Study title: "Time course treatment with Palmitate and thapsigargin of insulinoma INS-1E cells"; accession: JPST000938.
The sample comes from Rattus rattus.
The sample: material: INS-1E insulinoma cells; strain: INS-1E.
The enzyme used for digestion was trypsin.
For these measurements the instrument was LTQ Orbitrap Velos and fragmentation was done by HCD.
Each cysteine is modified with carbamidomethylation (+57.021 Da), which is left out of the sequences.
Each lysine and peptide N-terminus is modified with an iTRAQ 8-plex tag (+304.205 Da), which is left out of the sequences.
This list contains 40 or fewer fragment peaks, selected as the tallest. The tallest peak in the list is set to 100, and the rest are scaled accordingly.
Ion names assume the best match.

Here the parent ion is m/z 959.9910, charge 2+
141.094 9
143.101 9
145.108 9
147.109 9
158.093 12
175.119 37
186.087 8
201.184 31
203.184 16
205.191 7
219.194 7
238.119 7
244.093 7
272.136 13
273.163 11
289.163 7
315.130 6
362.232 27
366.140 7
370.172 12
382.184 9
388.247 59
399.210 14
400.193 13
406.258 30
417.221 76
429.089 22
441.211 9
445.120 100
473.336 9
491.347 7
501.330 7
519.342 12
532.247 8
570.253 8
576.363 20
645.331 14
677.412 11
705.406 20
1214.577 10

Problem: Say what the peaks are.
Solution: 175.119 [y(1) +R] | 289.163 [y(2) +N] | 417.221 [y(3) +Q] | 532.247 [y(4) +D] | 645.331 [y(5) +I] | 1214.577 [y(11)] | 406.258 [b(1) +T] | 519.342 [b(2) +L] | 576.363 [b(3) +G] | 705.406 [b(4) +E] | 158.093 [y(1)-NH3] | 272.136 [y(2)-NH3] | 399.210 [y(3)-H2O] | 400.193 [y(3)-NH3] | 501.330 [b(2)-H2O] | 491.347 [a(2)] | 677.412 [a(4)] | 186.087 [AN internal] | 244.093 [DQ internal] | 315.130 [NAE internal] | 370.172 [PSAN internal] | 441.211 [PSANA internal] | 570.253 [PSANAE internal]

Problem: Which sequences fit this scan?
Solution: TLGEPSANAEIDQNR
Certainty: 99%
Runners-up: none found

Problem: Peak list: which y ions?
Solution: y1, y2, y3, y4, y5 and y11.